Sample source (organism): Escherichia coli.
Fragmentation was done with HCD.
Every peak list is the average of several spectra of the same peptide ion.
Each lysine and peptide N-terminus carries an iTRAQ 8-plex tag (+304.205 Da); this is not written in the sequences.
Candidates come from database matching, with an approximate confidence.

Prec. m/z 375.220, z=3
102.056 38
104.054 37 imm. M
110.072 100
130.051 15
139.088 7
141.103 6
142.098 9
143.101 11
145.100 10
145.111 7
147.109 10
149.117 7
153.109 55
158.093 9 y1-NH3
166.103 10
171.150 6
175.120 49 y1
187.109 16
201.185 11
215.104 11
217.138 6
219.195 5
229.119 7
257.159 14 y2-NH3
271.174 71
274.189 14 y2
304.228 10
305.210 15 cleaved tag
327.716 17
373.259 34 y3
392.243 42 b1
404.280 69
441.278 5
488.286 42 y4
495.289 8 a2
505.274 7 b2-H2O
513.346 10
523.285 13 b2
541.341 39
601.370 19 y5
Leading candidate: SMLDVVR (firm)
Chemical formula: C41[13C]7H86N13[15N]O14S; Theoretical neutral mass: 1122.6374 Da; Matched intensity: 35%; Bonds covered: 6 of 6; Residues whose order the peaks leave open: none